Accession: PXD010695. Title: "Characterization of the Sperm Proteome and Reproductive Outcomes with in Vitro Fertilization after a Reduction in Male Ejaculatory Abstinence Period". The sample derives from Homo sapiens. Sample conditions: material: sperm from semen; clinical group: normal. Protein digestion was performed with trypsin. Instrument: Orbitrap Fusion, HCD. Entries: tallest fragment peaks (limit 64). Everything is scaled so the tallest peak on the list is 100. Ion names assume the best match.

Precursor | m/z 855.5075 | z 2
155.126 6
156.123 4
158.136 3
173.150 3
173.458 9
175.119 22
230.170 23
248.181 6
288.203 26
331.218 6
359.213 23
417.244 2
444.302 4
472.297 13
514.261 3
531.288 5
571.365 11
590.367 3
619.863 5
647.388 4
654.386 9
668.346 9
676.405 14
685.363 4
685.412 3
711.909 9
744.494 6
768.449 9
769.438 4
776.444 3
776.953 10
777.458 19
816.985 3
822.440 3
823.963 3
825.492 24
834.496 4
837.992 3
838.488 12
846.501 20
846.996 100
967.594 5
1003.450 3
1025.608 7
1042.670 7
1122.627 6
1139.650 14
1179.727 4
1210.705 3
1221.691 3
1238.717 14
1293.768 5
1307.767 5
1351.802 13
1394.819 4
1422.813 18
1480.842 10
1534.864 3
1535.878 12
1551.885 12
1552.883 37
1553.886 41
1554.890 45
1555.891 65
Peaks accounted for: 175.119 is y1 | 288.203 is y2 | 417.244 is y3 | 531.288 is y4 | 668.346 is y5 | 1025.608 is y6 | 1139.650 is y7 | 1238.717 is y8 | 619.863 is y8^2 | 1351.802 is y9 | 676.405 is y9^2 | 359.213 is b1 | 472.297 is b2 | 571.365 is b3 | 685.412 is b4 | 1042.670 is b5 | 1179.727 is b6 | 590.367 is b6^2 | 1293.768 is b7 | 647.388 is b7^2 | 1422.813 is b8 | 711.909 is b8^2 | 768.449 is b9^2 | 514.261 is y4-17 | 1122.627 is y7-17 | 1221.691 is y8-17 | 331.218 is a1 | 444.302 is a2 | 1394.819 is a8 | 846.501 is p-18^2 | 846.996 is p-17^2 | 230.170 is cleaved tag
Top hit: [TMT6plex]-EIVNK[TMT6plex]HNELR - almost certain, 99%
Mods: a TMT 6/10/11-plex tag on the N-terminus and a TMT 6/10/11-plex tag on K5
Molecular formula: C69[13C]8H130N20[15N]2O21
Monoisotopic mass: 1708.9990 Da
Share of listed intensity explained: 52%
Bond coverage: 9 of 9
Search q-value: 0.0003
Precursor neutral mass: 1709.000 Da
Residues the ladder does not order: none